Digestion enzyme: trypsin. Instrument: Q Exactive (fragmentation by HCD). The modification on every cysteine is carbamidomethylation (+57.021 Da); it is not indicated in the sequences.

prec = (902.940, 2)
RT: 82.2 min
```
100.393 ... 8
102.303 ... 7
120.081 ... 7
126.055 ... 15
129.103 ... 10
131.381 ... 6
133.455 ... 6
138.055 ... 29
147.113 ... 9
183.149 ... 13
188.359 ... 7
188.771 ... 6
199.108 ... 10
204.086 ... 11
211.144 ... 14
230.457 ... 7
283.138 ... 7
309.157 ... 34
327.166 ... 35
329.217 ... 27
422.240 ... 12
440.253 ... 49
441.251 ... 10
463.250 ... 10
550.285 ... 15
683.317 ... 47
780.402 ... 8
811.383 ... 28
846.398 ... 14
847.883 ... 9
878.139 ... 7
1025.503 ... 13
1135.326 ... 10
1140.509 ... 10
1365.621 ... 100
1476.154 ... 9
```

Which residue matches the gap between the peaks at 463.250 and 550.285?
The residue matching the gap of 87.035 is serine (S), residue mass 87.032.

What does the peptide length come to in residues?
It contains 16 residues.

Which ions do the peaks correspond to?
{"147.11": "y1 +K", "463.25": "y4 +STQ", "550.29": "y5 +S", "811.38": "y7 +NF", "1025.50": "y9 +VD", "1140.51": "y10 +D", "1365.62": "y12 +PQ", "683.32": "y12++", "846.40": "y15++ +PTQ", "211.14": "b2 +LP", "440.25": "b4 +TQ", "780.40": "b7 +PQD", "129.10": "y1-H2O", "422.24": "b4-H2O", "183.15": "a2", "199.11": "internal-PT", "309.16": "internal-PTQ-H2O", "327.17": "internal-PTQ", "120.08": "imm(F)"}

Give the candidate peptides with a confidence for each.
LPTQPQDVDNFSSTQK
Match probability: 0.99